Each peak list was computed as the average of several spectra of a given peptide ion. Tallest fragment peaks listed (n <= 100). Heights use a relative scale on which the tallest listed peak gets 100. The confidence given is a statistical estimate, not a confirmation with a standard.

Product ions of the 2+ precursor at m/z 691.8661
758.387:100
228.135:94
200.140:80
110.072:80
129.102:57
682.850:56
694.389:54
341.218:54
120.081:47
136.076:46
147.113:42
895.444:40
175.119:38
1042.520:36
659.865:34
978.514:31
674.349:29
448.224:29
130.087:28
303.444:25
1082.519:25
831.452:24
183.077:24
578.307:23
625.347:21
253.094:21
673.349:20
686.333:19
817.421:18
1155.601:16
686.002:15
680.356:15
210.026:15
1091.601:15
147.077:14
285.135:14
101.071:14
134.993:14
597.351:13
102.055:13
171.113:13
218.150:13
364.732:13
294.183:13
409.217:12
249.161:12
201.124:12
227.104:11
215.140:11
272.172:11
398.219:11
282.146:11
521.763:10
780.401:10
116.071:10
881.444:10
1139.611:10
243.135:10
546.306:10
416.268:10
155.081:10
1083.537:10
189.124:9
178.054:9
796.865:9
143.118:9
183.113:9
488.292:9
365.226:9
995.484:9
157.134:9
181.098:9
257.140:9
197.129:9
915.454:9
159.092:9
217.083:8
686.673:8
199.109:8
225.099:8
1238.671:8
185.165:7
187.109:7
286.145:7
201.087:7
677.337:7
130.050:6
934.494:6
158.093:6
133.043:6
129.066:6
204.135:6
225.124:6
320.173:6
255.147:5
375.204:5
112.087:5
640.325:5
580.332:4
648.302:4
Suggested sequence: NIIFHPEM(ox)LPR [secure]
Molecular formula: C63H99N17O16S; Theoretical neutral mass: 1381.7176 Da; Intensity explained: 51%; Protein match: L-serine dehydratase TdcG (tdcG, P42630); Protein positions: 112-122; Residues the ladder does not order: N1-I2, P6-L9
Fragment matches:
- 102.06: imm E
- 110.07: imm H
- 112.09: imm R-NH3
- 120.08: imm F
- 158.09: y1-NH3
- 175.12: y1
- 199.11: internal PE-CO
- 200.14: a2
- 227.10: internal PE
- 228.14: b2
- 255.15: y2-NH3
- 257.14: internal FH-CO
- 272.17: y2
- 285.14: internal FH
- 341.22: b3
- 398.22: internal IFH
- 448.22: y7²⁺
- 488.29: b4
- 521.76: y8²⁺
- 546.31: y9-CH4SO²⁺
- 578.31: y9²⁺
- 597.35: a5
- 625.35: b5
- 659.87: precursor-CH4SO²⁺
- 694.39: y6-CH4SO
- 758.39: y6
- 831.45: y7-CH4SO
- 895.44: y7
- 978.51: y8-CH4SO
- 1042.52: y8
- 1091.60: y9-CH4SO
- 1155.60: y9

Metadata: The sample was obtained from Escherichia coli. Fragmentation by HCD.